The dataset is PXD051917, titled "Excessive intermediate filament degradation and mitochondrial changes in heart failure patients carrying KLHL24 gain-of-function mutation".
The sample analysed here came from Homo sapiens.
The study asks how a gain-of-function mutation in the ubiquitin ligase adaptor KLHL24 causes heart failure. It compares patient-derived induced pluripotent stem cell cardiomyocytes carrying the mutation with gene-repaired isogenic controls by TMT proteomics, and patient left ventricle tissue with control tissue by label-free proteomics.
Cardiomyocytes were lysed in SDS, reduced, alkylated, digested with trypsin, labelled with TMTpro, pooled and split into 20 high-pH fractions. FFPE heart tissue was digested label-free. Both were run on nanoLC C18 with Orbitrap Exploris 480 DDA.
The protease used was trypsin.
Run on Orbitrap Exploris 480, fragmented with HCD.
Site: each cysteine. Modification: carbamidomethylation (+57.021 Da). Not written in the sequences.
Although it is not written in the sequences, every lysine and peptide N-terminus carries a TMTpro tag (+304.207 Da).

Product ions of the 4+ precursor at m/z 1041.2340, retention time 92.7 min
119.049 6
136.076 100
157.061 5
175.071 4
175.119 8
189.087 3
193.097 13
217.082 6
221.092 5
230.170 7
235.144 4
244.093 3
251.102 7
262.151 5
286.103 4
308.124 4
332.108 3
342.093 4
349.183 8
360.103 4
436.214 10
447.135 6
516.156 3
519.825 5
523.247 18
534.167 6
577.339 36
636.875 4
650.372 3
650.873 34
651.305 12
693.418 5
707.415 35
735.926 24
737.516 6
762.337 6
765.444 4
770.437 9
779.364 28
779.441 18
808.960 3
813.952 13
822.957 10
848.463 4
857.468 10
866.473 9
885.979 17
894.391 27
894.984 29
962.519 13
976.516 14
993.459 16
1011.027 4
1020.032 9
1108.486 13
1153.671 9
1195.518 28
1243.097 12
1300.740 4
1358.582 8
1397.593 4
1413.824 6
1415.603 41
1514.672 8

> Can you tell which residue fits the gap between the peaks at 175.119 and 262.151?
A gap of 87.032 fits serine (S), residue mass 87.032.

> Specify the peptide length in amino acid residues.
33 residues long.

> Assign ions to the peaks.
y1 +R 175.119
y2 +S 262.151
y3 +S 349.183
y4 +S 436.214
y5 +S 523.247
y6 +Q 651.305
y7 +Q 779.364
y8 +D 894.391
y9 +V 993.459
y10 +D 1108.486
y11 +S 1195.518
y12 +Y 1358.582
y13 +G 1415.603
y14 +V 1514.672
b1 +K 737.516
b4(2+) +ATE 519.825
b5 +D 1153.671
b5(2+) 577.339
b6 +F 1300.740
b6(2+) 650.873
b7 +L 1413.824
b7(2+) 707.415
b8(2+) +G 735.926
b9(2+) +S 779.441
b10(2+) +S 822.957
b11(2+) +S 866.473
b12(2+) +G 894.984
b13(2+) +Y 976.516
b14(2+) +S 1020.032
b18(2+) 1243.097
y7-NH3 762.337
y13-H2O 1397.593
b9-H2O(2+) 770.437
b10-H2O(2+) 813.952
b11-H2O(2+) 857.468
b12-H2O(2+) 885.979
b14-H2O(2+) 1011.027
SS-H2O internal 157.061
SS internal 175.071
SE-CO internal 189.087
GY-CO internal 193.097
SE internal 217.082
GY internal 221.092
DQ internal 244.093
YS internal 251.102
SGY internal 308.124
SED internal 332.108
EDD-H2O internal 342.093
EDD internal 360.103
SEDD internal 447.135
immonium Y 136.076

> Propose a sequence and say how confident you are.
KATEDFLGSSSGYSSEDDYVGYSDVDQQSSSSR
Confidence in the match: secure

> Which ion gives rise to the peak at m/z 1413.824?
The ion b7 gives the peak at m/z 1413.824; it corresponds to the first 7 residues (KATEDFL), charge 1+.

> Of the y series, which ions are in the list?
y1, y2, y3, y4, y5, y6, y7, y8, y9, y10, y11, y12, y13 and y14.

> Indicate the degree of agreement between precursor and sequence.
Theory gives m/z 1041.2340; the error is then 0.0 ppm.